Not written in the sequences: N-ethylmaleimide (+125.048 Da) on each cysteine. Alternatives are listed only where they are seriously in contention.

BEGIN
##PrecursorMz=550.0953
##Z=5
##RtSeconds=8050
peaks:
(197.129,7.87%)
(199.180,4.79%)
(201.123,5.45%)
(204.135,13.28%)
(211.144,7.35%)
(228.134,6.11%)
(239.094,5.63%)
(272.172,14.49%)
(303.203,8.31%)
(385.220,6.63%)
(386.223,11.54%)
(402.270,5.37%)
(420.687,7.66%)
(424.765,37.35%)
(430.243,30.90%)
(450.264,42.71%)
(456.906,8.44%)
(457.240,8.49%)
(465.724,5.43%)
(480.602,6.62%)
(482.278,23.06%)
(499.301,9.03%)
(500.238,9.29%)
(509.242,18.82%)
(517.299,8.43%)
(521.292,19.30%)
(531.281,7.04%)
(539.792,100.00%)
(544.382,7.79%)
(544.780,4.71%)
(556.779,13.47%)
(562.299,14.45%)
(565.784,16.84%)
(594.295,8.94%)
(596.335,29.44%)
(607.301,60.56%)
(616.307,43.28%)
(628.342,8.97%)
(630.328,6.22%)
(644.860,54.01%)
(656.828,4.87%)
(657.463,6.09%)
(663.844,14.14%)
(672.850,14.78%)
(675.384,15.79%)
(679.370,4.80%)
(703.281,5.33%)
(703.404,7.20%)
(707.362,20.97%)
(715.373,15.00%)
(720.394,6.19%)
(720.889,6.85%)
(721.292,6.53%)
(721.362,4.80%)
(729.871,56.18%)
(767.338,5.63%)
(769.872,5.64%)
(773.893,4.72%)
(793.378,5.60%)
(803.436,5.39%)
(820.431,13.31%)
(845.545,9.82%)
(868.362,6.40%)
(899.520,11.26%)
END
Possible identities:
1. RVSFSSEHSLTLNPIDDGLIHRPR (confidence 0.99)
Calculated mass: 2745.4311 Da
Matched intensity: 60%
Stretches of unproven order: R1-E7, G18-R22, P23-R24
Peaks accounted for: 272.172 y2 +PR, 424.765 y7^2, 482.278 y8^2 +D, 539.792 y9^2 +D, 596.335 y10^2 +I, 644.860 y11^2 +P, 430.243 y11^3, 793.378 b7, 465.724 b8^2 +H, 509.242 b9^2 +S, 565.784 b10^2 +L, 616.307 b11^2 +T, 672.850 b12^2 +L, 729.871 b13^2 +N, 531.281 y9-NH3^2, 500.238 b9-H2O^2, 556.779 b10-H2O^2, 607.301 b11-H2O^2, 663.844 b12-H2O^2, 721.362 b13-NH3^2, 201.123 int(SL), 211.144 int(PI), 228.134 int(LN)

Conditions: The analysed material came from Drosophila melanogaster. Recorded for this sample: strain: S2R+; material: cells; genotype: control knockdown (lacZ dsRNA). Digestion protease: trypsin. Acquired on Q Exactive Plus with HCD.